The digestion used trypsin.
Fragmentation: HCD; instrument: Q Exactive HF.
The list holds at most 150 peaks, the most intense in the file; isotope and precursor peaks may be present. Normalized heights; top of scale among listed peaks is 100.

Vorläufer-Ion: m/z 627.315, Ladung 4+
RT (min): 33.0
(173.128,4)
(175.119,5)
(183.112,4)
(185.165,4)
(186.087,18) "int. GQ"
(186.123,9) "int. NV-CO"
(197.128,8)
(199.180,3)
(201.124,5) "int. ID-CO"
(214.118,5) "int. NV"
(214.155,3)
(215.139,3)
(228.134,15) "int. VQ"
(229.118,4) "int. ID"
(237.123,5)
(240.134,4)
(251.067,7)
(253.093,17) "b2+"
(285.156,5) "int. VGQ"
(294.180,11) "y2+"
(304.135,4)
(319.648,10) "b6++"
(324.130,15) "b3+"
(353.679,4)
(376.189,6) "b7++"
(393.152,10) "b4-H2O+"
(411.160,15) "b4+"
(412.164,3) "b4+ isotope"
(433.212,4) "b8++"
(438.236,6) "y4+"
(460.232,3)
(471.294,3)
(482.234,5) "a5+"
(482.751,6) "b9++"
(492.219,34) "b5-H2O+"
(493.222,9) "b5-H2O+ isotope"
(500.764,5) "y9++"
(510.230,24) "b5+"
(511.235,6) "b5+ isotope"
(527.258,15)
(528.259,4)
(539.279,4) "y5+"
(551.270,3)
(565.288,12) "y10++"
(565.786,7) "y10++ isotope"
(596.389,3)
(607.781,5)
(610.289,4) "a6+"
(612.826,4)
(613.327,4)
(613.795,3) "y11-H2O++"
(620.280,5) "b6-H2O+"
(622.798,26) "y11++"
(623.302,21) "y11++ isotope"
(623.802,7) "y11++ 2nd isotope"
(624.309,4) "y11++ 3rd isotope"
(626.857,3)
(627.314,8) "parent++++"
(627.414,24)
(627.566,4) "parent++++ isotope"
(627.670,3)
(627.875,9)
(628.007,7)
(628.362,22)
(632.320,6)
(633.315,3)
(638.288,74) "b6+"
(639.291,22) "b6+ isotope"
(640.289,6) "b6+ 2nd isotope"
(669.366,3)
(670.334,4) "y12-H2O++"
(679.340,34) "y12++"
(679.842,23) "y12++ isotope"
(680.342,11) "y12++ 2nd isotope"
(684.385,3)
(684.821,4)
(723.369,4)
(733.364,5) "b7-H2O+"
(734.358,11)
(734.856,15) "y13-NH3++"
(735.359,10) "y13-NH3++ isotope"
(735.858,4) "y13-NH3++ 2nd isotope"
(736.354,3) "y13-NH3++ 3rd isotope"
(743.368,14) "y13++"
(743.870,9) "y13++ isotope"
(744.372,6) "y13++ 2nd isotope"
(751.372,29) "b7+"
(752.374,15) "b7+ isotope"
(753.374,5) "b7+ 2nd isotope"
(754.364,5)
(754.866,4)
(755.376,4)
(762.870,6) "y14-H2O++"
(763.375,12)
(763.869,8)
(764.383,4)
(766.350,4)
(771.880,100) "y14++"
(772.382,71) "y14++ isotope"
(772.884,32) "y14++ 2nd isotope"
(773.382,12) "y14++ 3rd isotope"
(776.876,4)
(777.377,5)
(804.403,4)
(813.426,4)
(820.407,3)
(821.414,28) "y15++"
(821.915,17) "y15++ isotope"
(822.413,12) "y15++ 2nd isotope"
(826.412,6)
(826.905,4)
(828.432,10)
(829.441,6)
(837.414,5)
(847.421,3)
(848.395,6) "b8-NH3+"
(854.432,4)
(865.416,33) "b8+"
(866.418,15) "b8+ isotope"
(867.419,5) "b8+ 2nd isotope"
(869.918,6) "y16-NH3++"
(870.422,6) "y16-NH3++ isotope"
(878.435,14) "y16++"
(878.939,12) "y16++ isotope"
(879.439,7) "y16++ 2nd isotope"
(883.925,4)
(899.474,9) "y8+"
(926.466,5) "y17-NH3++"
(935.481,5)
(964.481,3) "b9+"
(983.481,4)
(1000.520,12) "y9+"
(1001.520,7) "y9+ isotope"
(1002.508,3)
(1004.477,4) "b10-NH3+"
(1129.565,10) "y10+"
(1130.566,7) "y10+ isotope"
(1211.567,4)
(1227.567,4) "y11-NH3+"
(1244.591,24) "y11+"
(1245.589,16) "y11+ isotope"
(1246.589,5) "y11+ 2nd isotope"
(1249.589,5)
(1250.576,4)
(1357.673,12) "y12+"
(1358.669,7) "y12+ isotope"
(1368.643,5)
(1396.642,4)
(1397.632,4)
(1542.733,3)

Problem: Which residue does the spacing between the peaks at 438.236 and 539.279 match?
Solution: Observed 101.043, residue mass 101.048, matched to threonine (T).

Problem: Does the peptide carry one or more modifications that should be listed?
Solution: No.

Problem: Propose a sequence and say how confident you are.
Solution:
#1 DHASVQLNVGQIDETGRFTGSFK: near certain

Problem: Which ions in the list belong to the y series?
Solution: y2, y4, y5, y8, y9, y10, y11, y12, y13, y14, y15 and y16.